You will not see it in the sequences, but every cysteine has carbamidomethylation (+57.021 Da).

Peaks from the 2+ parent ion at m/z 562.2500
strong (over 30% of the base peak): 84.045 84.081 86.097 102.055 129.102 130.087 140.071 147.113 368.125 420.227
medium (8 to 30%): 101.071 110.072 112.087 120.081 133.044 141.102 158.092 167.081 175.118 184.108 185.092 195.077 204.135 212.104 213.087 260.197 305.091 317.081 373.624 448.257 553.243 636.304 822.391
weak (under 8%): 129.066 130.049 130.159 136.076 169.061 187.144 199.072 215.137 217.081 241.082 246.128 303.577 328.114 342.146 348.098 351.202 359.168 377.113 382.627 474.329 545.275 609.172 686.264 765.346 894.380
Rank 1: QTEESECLK (firm)
Chemical formula: C44H74N12O20S
Matched intensity: 60%
Cleavages seen: 6 of 8
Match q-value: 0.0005
Order not fixed by the main ion series: Q1-T2, S5-E6
Fragment assignments: imm. E-H2O at 84.05 | imm. K-NH3 at 84.08 | imm. L/I at 86.10 | a1 at 101.07 | imm. E at 102.06 | y1-H2O at 129.10 | y1-NH3 at 130.09 | imm. C(cam) at 133.04 | y1 at 147.11 | b2-H2O at 212.10 | b2-NH3 at 213.09 | y2 at 260.20 | internal-SEC at 377.11 | y3 at 420.23 | parent-H2O^2 at 553.24 | y5 at 636.30 | b6-H2O at 686.26 | y6 at 765.35 | y7 at 894.38

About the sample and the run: The sample is from Arabidopsis thaliana. Conditions of this sample: strain: Col-0; material: roots; treatment: naphthyl acetic acid; dose: 5 µM; time: 3 days after treatment (17 days growth); medium: 0.3x Murashige and Skoog, 1% sucrose, liquid; extract: anti-GFP co-immunoprecipitation of crosslinked microsomes. Proteins were subjected to digestion with trypsin. What were the spectra measured on? Q Exactive.